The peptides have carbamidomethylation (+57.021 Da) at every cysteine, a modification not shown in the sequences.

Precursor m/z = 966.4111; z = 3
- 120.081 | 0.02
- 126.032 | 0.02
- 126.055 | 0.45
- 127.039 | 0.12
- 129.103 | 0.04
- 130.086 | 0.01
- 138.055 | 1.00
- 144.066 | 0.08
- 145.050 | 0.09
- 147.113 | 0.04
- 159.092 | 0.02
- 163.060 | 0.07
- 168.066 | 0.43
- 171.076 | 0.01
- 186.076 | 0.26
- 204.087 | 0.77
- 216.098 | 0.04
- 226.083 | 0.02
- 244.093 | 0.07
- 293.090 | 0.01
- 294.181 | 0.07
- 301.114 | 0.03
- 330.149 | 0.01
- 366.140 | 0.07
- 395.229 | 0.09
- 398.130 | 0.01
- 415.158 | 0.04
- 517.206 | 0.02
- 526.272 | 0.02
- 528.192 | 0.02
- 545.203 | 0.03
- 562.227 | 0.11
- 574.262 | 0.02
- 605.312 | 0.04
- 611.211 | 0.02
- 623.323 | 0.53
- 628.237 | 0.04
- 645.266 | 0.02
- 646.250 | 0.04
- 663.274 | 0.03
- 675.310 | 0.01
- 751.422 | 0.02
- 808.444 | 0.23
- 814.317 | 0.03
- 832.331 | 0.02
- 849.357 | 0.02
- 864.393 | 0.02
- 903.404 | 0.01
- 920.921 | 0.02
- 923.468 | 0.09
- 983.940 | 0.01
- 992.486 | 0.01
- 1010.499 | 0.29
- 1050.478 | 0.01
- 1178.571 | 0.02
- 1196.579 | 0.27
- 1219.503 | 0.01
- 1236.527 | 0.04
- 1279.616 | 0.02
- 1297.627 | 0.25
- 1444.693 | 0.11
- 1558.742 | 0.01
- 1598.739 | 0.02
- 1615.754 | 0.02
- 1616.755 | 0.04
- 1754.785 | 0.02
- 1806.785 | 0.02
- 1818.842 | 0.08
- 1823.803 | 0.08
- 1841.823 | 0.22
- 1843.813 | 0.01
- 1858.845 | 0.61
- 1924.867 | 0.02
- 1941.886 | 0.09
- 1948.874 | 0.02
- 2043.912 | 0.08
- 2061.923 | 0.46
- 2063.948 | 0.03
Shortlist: {"NEGNFTWSDGKPMTFK with an N-glycan of about 1038 Da, composition not settled": "90%"}
Observed mass: 2896.211 Da
Marked peaks: 138.055 [HexNAc fragment], 204.087 [HexNAc], 1858.845 [Y0], 623.323 [y5], 2061.923 [Y1], 168.066 [HexNAc-2H2O], 1010.499 [y9], 1196.579 [y10], 186.076 [HexNAc-H2O], 1297.627 [y11], 808.444 [y7], 1444.693 [y12], 562.227 [b5], 395.229 [y3], 923.468 [y8], 144.066 [HexNAc fragment], 244.093 [b2], 366.140 [HexHexNAc], 294.181 [y2], 415.158 [b4], 129.103 [y1-18], 216.098 [a2], 605.312 [y5-18], 646.250 [b6-17], 147.113 [y1], 1236.527 [b11], 545.203 [b5-17], 663.274 [b6], 301.114 [b3], 832.331 [b7-17], 528.192 [Hex2HexNAc], 1178.571 [y10-18], 120.081 [imm(F)], 1615.754 [y14], 1598.739 [y14-17], 1279.616 [y11-18], 864.393 [y15-17^2], 159.092 [imm(W)], 526.272 [y4], 751.422 [y6], 645.266 [b6-18], 849.357 [b7], 226.083 [b2-18], 398.130 [b4-17], 330.149 [internal PMT], 992.486 [y9-18], 1219.503 [b11-17], 1558.742 [y13], 130.086 [y1-17]

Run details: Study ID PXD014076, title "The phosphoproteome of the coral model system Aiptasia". Species sampled: Exaiptasia diaphana. Recorded for this sample: material: whole anemones; extract: TiO2 phosphopeptide enrichment after high pH fractionation. Digestion was done with trypsin. These are deconvoluted peaks, so an ion of higher charge, the precursor included, can appear at its 1+ m/z.